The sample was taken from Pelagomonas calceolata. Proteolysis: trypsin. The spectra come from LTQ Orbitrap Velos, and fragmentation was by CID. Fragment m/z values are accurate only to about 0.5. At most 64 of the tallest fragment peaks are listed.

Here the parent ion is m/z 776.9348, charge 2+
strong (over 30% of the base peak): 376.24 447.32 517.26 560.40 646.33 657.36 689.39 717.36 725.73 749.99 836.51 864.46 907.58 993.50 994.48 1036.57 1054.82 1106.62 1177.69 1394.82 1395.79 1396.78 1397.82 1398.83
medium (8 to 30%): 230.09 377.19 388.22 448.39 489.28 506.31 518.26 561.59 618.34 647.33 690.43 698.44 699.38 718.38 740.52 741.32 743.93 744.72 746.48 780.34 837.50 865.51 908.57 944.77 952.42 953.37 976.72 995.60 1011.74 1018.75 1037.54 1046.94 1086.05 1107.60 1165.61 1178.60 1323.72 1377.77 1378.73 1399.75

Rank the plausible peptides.
[TMT6plex]-GTEEAFELAK[TMT6plex], very strong, 99%

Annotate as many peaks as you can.
- y1, 376.24
- y2, 447.32
- y3, 560.40
- y4, 689.39
- y5, 836.51
- y6, 907.58
- y7, 1036.57
- y8, 1165.61
- b2, 388.22
- b3, 517.26
- b4, 646.33
- b5, 717.36
- b6, 864.46
- b7, 993.50
- b8, 1106.62
- b9, 1177.69
- b5-H2O, 699.38
- a3, 489.28
- a4, 618.34
- y1 isotope, 377.19
- y2 isotope, 448.39
- b3 isotope, 518.26
- y3 isotope, 561.59
- b4 isotope, 647.33
- y4 isotope, 690.43
- b5 isotope, 718.38
- y5 isotope, 837.50
- b6 isotope, 865.51
- y6 isotope, 908.57
- b7 isotope, 994.48
- y7 isotope, 1037.54
- b8 isotope, 1107.60
- b9 isotope, 1178.60

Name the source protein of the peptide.
Intraflagellar transport protein 122 homolog (PCAL00307_LOCUS16306, A0A7S4A1K5), residues 1028 to 1037 (not unique: other genes encoding it, 1).